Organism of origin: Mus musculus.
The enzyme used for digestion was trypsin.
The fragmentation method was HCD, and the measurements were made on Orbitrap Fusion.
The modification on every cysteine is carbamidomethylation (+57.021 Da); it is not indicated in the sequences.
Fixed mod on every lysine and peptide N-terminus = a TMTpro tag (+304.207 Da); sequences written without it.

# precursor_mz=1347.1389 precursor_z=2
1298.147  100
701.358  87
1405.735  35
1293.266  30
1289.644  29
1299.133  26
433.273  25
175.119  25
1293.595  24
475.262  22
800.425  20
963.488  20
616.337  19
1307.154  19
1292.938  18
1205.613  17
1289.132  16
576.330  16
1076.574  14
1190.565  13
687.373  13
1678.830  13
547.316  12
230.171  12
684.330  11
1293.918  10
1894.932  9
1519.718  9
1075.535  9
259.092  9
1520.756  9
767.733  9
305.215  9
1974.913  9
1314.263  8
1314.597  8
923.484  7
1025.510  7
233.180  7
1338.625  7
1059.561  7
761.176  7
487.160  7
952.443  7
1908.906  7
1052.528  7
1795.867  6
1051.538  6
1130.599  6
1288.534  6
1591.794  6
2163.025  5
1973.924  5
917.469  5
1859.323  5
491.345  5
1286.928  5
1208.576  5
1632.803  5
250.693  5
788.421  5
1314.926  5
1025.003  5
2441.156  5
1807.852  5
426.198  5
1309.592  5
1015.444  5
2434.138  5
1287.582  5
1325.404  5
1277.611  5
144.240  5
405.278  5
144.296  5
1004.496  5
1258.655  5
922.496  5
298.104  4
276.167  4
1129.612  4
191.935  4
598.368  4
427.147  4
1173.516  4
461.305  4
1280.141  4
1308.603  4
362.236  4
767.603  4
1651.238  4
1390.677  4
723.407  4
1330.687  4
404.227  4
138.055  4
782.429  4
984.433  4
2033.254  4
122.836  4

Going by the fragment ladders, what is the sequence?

Given a precursor m/z of 1347.1389 and a charge of 2+, the neutral mass equals 2692.263 Da.

Start at 19.018 (water plus a proton) and follow the y series from the C-terminus:
y1 175.119: +156.101 = R
y2 276.167: +101.048 = T
y3 404.227: +128.060 = Q
y4 475.262: +71.035 = A
y6 701.358: +226.096 = a gap consistent with E + P
y7 800.425: +99.067 = V
y8 963.488: +163.063 = Y
y9 1076.574: +113.086 = L/I
y10 1205.613: +129.039 = E
y12 1405.735: +200.122 = a gap consistent with L/I + S, or T + V
y13 1520.756: +115.021 = D
y14 1591.794: +71.038 = A
y15 1678.830: +87.036 = S
y17 1908.906: +230.076 = a gap consistent with E + T
From: last y ion; to: whole peptide (MH+); difference: 784.36 = a gap, not read here

Reading from the N-terminal end, the b series starts at a proton (1.007):
b1 433.273: +432.266 = Q with the terminal +304.21
b2 547.316: +114.043 = N
b? 1015.444: +468.128 = a gap, not read here
b? 1173.516: +158.072 = a gap consistent with A + S, or G + T
b? 1288.534: +115.018 = D

The complement of y 1908.906 lies 238.06 from b 547.316: a gap, not read here

Result: QN[238.06][230.076]SAD[200.122]ELYV[226.096]AQTR, incomplete where a mass is shown. Leu and Ile weigh the same, so both are written L.

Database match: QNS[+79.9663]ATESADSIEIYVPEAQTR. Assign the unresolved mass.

S[+79.9663]A accounts for the 238.06 gap (calc. 238.035).
TE accounts for the 230.076 gap (calc. 230.090).
SI accounts for the 200.122 gap (calc. 200.116).
PE accounts for the 226.096 gap (calc. 226.095).
Its calculated mass is 2692.255 Da, and the precursor gives 2692.263.

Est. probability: 98%
Peak labels:
175.119 → y_1
276.167 → y_2
305.215 → tag ion
404.227 → y_3
405.278 → a_1
426.198 → PEAQ internal
433.273 → b_1
475.262 → y_4
547.316 → b_2
616.337 → b_3-H3PO4
684.330 → y_6-NH3
687.373 → b_4-H3PO4
701.358 → y_6
788.421 → b_5-H3PO4
800.425 → y_7
917.469 → b_6-H3PO4
963.488 → y_8
1004.496 → b_7-H3PO4
1015.444 → b_6
1025.003 → y_19-H3PO4++
1025.510 → y_19-H3PO4++ M+1
1075.535 → b_8-H3PO4
1076.574 → y_9
1173.516 → b_8
1190.565 → b_9-H3PO4
1205.613 → y_10
1288.534 → b_9
1298.147 → p-H3PO4++
1338.625 → p-NH3++
1390.677 → b_11-H3PO4
1405.735 → y_12
1519.718 → b_12-H3PO4
1520.756 → y_13
1591.794 → y_14
1632.803 → b_13-H3PO4
1678.830 → y_15
1795.867 → b_14-H3PO4
1807.852 → y_16
1894.932 → b_15-H3PO4
1908.906 → y_17
1974.913 → b_15-H2O
2163.025 → y_20-H3PO4